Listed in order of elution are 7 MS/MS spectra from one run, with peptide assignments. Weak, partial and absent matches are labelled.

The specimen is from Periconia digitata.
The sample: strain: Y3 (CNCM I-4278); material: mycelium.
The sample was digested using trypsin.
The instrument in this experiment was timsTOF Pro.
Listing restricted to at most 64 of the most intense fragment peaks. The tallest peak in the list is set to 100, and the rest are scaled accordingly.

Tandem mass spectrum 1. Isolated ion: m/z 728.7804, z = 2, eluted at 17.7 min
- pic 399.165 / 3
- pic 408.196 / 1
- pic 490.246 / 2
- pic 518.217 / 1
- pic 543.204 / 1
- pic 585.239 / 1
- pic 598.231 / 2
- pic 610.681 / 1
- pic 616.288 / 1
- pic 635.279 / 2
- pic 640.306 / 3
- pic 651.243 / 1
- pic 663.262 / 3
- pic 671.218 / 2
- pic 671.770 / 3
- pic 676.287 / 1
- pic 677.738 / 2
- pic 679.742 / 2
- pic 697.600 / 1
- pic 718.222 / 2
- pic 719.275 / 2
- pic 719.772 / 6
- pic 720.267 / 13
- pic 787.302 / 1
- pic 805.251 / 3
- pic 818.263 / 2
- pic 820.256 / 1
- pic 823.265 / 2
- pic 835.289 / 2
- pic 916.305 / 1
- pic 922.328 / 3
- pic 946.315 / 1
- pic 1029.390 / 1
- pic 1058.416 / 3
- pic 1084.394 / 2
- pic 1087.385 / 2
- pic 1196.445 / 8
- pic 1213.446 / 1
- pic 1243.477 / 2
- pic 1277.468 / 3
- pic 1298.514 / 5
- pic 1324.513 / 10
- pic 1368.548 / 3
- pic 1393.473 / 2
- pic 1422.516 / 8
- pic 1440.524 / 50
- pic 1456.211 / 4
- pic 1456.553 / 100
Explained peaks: 399.17 y3; 518.22 b5-H2O; 598.23 b10^2+; 640.31 y5; 719.77 prec-H2O^2+; 720.27 prec-NH3^2+; 805.25 y6-NH3; 1058.42 b9; 1084.39 y8; 1213.45 y9; 1324.51 b11
Sequence: VGSEYVEQIHEN with an iron(III) ion in place of three protons (+52.911 Da); the site is not settled
Conf.: low

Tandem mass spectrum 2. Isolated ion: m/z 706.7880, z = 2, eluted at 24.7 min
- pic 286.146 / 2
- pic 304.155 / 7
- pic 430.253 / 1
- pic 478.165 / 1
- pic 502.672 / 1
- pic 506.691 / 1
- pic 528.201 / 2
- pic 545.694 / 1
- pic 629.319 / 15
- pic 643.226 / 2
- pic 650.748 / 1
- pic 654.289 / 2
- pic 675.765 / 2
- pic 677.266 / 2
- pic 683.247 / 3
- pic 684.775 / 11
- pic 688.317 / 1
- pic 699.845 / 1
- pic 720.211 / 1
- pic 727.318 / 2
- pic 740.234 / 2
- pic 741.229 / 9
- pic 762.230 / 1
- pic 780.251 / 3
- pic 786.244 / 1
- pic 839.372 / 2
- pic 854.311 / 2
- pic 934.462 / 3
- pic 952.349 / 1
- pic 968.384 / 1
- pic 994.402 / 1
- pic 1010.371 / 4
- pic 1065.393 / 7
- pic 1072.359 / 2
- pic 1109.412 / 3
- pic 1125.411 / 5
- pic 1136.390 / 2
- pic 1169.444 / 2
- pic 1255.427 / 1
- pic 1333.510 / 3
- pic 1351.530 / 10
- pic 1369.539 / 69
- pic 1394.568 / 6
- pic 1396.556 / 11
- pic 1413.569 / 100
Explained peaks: 286.15 y2-H2O; 478.17 y8^2+; 629.32 y5; 780.25 y6-NH3; 994.40 b9; 1109.41 b10
Sequence: IMNVTGDPIDER and an iron(III) ion in place of three protons (+52.911 Da), position not fixed by the fragments
Conf.: very low

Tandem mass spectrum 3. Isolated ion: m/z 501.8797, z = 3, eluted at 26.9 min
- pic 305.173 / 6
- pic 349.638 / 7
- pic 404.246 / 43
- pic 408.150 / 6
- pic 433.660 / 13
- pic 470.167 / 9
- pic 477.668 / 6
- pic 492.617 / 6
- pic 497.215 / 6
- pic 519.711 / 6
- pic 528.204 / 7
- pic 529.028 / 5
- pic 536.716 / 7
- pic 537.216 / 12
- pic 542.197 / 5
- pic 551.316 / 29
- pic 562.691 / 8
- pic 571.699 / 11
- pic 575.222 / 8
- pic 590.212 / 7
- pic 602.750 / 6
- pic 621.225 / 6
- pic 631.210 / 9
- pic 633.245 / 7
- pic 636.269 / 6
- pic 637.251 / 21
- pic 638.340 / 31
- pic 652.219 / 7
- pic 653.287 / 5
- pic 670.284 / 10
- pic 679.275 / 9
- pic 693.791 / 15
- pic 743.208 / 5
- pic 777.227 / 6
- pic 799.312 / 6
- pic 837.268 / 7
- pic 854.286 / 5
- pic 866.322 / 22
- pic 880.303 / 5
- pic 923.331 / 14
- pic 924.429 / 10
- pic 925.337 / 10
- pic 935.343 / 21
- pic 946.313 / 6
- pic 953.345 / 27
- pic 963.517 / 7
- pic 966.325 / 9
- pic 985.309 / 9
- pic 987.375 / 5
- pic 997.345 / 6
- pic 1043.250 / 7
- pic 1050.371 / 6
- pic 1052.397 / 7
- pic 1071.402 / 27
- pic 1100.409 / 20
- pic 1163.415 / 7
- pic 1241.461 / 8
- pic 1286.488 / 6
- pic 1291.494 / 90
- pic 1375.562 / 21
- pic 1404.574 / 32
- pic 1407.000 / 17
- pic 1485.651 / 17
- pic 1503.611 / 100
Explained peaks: 404.25 y4; 551.32 y5; 637.25 y11-H2O^2+; 638.34 y6; 693.79 y12-H2O^2+; 866.32 b7; 925.34 a8; 935.34 b8-H2O; 953.35 b8; 1050.37 y9; 1100.41 b9; 1291.49 y11; 1404.57 y12
Sequence: VILQEDDSFVASK, carrying an iron(III) ion in place of three protons (+52.911 Da) at an undetermined site
Conf.: high
Species: Periconia digitata

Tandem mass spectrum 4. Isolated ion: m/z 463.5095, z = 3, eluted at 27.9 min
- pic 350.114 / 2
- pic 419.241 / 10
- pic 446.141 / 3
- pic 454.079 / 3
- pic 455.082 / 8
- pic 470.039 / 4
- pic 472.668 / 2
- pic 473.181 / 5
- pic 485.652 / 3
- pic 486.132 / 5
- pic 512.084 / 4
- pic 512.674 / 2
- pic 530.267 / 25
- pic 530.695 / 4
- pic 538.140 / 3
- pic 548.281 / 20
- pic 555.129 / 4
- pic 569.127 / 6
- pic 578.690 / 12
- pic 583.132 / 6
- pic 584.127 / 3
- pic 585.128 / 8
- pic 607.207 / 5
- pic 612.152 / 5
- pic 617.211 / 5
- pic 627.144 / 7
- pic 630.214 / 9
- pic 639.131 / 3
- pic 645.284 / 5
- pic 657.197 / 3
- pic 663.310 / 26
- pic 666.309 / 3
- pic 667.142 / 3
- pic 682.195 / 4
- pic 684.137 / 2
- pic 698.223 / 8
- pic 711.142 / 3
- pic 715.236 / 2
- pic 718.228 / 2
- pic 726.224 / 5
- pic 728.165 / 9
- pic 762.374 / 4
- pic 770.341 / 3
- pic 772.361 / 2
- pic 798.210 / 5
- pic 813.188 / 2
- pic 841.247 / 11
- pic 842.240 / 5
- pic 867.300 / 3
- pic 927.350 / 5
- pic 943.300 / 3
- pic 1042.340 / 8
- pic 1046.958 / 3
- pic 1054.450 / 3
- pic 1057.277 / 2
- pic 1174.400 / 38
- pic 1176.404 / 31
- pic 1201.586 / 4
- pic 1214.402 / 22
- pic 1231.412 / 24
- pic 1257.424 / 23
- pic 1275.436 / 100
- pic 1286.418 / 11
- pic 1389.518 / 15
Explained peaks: 419.24 y3; 472.67 y7^2+; 512.08 internal-DDE[+52.9115]V; 530.27 y4-H2O; 548.28 y4; 578.69 y9-H2O^2+; 627.14 b5; 663.31 y5; 726.22 b6; 762.37 y6; 841.25 b7; 1042.34 y8-NH3; 1174.40 y9; 1214.40 b10; 1257.42 y10-H2O; 1275.44 y10
Sequence: LTDDEVDEMIR with an iron(III) ion in place of three protons (+52.911 Da) (unlocalised)
Conf.: high
Species: Periconia digitata

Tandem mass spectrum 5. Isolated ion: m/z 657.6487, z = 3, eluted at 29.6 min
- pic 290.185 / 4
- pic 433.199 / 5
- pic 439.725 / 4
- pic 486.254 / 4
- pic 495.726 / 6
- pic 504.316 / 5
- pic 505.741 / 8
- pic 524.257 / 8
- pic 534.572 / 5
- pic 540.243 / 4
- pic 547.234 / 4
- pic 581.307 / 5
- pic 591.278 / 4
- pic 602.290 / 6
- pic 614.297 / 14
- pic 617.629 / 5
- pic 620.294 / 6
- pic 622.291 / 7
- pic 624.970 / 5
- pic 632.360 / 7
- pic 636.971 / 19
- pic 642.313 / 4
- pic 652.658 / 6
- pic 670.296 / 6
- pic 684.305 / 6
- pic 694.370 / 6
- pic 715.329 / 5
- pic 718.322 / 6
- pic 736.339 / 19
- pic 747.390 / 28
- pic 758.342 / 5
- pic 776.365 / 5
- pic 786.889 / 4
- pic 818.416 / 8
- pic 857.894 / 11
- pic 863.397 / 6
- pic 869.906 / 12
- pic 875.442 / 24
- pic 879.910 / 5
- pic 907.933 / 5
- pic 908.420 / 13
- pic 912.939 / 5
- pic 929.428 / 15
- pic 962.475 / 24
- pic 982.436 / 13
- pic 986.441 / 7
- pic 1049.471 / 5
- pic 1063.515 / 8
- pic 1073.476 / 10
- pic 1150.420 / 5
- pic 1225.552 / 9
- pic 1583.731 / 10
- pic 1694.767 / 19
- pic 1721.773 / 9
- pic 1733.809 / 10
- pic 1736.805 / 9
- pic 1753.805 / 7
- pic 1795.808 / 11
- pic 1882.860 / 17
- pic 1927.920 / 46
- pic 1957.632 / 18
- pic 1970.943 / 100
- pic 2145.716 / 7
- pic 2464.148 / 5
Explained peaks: 632.36 y6; 747.39 y7; 818.42 y8; 869.91 y17-H2O^2+; 875.44 y9; 908.42 b8; 929.43 y18^2+; 962.48 y10; 1063.52 y11; 1736.81 b17-NH3; 1753.81 b17; 1970.94 prec
Sequence: ITELEGLQTSGADEITAAK with an aluminium ion in place of three protons (+23.958 Da); the site is not settled
Conf.: low

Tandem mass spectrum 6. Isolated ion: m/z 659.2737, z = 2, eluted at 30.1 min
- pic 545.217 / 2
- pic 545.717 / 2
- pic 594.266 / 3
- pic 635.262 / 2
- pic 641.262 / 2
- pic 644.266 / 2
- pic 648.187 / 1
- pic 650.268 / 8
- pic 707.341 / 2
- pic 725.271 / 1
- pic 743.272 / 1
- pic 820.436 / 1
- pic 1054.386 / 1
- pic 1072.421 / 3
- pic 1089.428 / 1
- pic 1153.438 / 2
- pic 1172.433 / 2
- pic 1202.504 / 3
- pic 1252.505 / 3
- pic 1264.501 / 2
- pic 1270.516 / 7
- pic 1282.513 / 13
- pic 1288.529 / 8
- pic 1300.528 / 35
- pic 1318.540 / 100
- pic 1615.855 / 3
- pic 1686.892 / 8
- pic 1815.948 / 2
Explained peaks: 545.22 y10^2+; 545.72 y10^2+ M+1; 594.27 y6; 650.27 prec-H2O^2+; 707.34 y7; 820.44 y8; 1072.42 y10-NH3; 1089.43 y10; 1153.44 b11-H2O; 1202.50 y11
Sequence: DISELISEGSSK with an iron(III) ion in place of three protons (+52.911 Da); the site is not settled
Conf.: low

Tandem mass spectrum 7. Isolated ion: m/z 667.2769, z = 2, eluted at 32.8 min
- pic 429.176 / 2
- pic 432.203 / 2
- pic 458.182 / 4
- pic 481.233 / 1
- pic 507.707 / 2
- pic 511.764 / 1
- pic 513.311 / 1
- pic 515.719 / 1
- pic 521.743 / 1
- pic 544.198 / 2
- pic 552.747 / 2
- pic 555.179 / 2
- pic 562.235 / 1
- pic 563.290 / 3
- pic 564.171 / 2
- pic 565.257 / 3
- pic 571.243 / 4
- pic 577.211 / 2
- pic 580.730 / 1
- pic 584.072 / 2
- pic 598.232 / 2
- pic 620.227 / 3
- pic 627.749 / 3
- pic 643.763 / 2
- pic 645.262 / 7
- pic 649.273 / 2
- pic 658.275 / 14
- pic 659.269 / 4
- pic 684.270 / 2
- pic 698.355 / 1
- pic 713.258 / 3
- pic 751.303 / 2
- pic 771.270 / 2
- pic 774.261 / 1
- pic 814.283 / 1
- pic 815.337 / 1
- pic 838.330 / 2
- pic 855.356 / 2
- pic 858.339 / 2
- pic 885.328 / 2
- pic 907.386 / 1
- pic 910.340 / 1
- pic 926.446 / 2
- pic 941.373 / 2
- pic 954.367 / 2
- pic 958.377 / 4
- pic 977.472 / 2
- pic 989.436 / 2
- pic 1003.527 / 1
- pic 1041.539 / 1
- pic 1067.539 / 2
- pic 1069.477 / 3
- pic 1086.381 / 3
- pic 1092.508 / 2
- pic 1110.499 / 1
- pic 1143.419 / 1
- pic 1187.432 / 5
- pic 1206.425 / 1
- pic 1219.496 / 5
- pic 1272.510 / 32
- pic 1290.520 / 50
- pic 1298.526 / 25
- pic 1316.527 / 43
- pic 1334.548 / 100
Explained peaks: 458.18 b4; 552.75 y9^2+; 658.28 prec-H2O^2+; 858.34 y7-H2O; 989.44 y8; 1086.38 b9; 1187.43 b10; 1219.50 y10
Sequence: NDDILFLSDTK with an iron(III) ion in place of three protons (+52.911 Da); the site is not settled
Conf.: low